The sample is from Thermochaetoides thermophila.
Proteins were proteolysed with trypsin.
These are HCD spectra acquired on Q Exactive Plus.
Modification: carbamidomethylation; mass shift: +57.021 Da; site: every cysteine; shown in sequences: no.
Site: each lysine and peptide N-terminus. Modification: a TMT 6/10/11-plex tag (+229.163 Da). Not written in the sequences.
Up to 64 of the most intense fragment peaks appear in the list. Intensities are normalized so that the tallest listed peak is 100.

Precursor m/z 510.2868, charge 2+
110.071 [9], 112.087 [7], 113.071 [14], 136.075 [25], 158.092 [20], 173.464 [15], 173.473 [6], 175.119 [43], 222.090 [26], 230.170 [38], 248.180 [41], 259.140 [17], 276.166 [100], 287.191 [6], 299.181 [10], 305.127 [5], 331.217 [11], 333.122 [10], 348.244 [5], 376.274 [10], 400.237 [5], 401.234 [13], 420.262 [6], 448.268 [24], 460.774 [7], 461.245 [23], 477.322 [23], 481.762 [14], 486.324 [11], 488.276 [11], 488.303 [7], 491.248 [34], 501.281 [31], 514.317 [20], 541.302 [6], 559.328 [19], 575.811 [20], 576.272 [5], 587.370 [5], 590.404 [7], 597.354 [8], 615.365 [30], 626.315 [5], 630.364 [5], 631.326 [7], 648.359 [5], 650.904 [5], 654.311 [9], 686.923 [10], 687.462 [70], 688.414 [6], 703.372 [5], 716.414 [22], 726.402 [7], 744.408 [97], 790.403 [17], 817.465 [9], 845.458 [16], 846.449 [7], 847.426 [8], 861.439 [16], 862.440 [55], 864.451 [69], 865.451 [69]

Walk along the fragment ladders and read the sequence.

Taking the precursor at m/z 510.2868 with its charge of 2+, we get a neutral mass of 1018.559 Da.

In the b series, reading runs from the N-terminus and begins at a proton (1.007):
b1 287.191: +286.184 = G with the terminal +229.16
b2 401.234: +114.043 = N
b3 514.317: +113.083 = L/I
b4 615.365: +101.048 = T
b5 744.408: +129.043 = E
b6 845.458: +101.050 = T
From the last b ion to the whole peptide (MH+, less water): 156.10 = R

The peptide assignment is GNLTETR, for which the calculated mass is 1018.561 Da. The ladders do not distinguish L from I.

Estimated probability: 99%
Peak annotations: 175.119: y1, 276.166: y2, 287.191: b1, 401.234: b2, 514.317: b3, 615.365: b4, 744.408: b5, 845.458: b6, 158.092: y1-NH3, 259.140: y2-NH3, 597.354: b4-H2O, 726.402: b5-H2O, 486.324: a3, 587.370: a4, 716.414: a5, 817.465: a6, 501.281: precursor-H2O++, 112.087: immonium R-NH3, 230.170: cleaved tag